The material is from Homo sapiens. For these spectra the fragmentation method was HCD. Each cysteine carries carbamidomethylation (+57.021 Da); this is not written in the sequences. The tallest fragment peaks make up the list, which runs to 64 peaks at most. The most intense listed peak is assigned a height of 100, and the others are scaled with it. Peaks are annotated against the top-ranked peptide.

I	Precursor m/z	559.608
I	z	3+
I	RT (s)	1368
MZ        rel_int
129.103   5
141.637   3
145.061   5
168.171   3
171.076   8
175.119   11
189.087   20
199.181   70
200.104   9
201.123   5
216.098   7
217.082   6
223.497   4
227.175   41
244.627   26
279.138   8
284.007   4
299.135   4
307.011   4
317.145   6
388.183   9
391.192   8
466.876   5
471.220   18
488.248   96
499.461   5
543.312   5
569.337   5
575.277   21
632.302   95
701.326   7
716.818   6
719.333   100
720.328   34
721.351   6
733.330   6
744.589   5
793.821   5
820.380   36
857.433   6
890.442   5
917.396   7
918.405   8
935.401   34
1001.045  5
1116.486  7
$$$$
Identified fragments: [(175.119, "y1 +R"), (391.192, "y3 +SE"), (488.248, "y4 +P"), (244.627, "y4(2+)"), (575.277, "y5 +S"), (632.302, "y6 +G"), (719.333, "y7 +S"), (820.380, "y8 +T"), (935.401, "y9 +D"), (227.175, "b2 +LL"), (543.312, "b5 +TSQ"), (857.433, "b8 +AQD"), (471.220, "y4-NH3"), (279.138, "y5-H2O(2+)"), (701.326, "y7-H2O"), (917.396, "y9-H2O"), (1116.486, "y11-H2O"), (716.818, "y14-H2O(2+)"), (199.181, "a2"), (145.061, "internal SG"), (171.076, "internal TS-H2O"), (189.087, "internal TS"), (200.104, "internal QA"), (216.098, "internal SQ"), (217.082, "internal DT"), (299.135, "internal TSQ-H2O"), (317.145, "internal TSQ"), (388.183, "internal TSQA"), (918.405, "y9-H2O 13C")]
Top hit: LLTSQAQDTSGSPSER
Confidence in the match: 0.99
Explained intensity: 86%; Bond coverage: 10 of 15; From protein: B-cell CLL/lymphoma 6 member B protein (BCL6B, Q8N143); Protein positions: 276-291; Order not fixed by the main ion series: T3-Q5, A6-Q7, S14-E15